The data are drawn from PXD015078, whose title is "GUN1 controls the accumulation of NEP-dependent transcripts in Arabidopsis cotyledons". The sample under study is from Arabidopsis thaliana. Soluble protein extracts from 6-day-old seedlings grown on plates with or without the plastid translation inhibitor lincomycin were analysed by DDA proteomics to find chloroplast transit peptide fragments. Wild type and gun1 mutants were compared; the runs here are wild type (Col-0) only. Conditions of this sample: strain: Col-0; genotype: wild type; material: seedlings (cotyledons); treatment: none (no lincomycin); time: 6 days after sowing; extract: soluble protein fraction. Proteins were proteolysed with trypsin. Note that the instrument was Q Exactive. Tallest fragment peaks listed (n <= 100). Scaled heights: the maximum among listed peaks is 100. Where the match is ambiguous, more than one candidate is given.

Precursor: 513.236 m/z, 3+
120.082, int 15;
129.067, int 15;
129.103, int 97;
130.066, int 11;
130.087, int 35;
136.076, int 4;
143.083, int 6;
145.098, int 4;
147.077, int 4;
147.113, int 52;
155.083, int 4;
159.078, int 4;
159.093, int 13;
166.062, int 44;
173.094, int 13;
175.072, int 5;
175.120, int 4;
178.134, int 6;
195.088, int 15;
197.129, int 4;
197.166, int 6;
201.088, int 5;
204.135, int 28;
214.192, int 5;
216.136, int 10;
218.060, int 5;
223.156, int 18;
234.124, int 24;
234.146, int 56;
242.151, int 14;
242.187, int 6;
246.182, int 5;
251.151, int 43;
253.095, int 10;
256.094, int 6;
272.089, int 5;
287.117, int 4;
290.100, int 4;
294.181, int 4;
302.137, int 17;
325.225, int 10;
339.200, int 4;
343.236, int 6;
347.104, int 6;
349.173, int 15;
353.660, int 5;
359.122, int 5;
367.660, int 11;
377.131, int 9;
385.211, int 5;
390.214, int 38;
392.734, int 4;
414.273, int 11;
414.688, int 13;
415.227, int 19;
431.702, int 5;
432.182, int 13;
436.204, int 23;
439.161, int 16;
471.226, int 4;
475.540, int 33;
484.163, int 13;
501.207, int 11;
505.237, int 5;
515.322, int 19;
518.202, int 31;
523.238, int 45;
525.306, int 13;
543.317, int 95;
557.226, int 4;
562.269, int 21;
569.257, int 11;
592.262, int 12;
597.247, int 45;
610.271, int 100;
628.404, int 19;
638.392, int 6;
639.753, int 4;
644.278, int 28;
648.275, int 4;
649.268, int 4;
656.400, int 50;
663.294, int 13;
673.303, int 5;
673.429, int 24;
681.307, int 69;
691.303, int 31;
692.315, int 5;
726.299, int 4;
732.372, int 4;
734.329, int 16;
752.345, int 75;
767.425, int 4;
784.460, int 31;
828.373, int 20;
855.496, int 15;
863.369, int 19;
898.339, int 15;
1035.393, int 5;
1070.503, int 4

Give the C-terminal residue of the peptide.
Lysine, symbol K.

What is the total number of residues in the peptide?
13 amino acid residues.

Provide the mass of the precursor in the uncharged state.
M = (m/z − 1.00728) × 3 = 1536.686 Da.

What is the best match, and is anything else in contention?
IHGC(+57.02)ELHEGDWGK (confidence 99%)

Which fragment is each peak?
129.103 → y1-H2O+
130.087 → y1-NH3+
147.113 → y1+
159.093 → imm W
204.135 → y2+
223.156 → a2+
251.151 → b2+
347.104 → int. GC(+57.02)E
390.214 → y3+
414.688 → y7++
439.161 → int. HEGD
471.226 → y8++
475.540 → y12+++
484.163 → int. HGC(+57.02)E
505.237 → y4+
562.269 → y5+
597.247 → b5+
644.278 → y11++
673.303 → y6-H2O+
691.303 → y6+
692.315 → b6-H2O+
828.373 → y7+
1070.503 → y9+